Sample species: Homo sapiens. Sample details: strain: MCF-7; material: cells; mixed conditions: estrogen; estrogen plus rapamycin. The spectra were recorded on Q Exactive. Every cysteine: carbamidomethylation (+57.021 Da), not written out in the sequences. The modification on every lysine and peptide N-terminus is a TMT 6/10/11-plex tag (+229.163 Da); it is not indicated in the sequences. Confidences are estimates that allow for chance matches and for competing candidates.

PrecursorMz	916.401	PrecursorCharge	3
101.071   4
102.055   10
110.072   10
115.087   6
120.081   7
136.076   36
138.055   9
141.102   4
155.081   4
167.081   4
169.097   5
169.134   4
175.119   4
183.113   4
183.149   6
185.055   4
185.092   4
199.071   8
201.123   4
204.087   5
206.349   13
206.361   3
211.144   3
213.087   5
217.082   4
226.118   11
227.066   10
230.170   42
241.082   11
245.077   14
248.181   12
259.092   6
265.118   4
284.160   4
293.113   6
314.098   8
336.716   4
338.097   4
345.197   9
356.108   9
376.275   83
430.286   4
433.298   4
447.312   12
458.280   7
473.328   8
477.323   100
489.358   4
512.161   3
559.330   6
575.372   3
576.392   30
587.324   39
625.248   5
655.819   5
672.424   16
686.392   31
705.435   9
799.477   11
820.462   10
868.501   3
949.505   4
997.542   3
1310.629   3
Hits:
1. DIEVLS(ph)EDT(ph)DYEEDEVTK | likely, 80%
2. DIEVLS(ph)EDTDY(ph)EEDEVTK | long shot, 15%
Same sequence; the site is what is uncertain.
From protein: AT-rich interactive domain-containing protein 4B (ARID4B, Q4LE39)
Residues: 785-802
Assigned peaks for the leading candidate:
477.323 → y2
376.275 → y1
230.170 → intact tag
587.324 → b3
136.076 → Imm-Y
686.392 → b4
576.392 → y3
245.077 → internal-ED
241.082 → internal-EE-H2O
799.477 → b5
227.066 → internal-ED-H2O
102.055 → Imm-E
820.462 → y5
705.435 → y4
345.197 → b1
458.280 → b2
259.092 → internal-EE
559.330 → a3
293.113 → internal-YE
949.505 → y6
201.123 → internal-VT
183.113 → internal-VT-H2O
217.082 → internal-ED-CO
430.286 → a2
265.118 → internal-YE-CO
997.542 → b7-H3PO4
868.501 → b6-H3PO4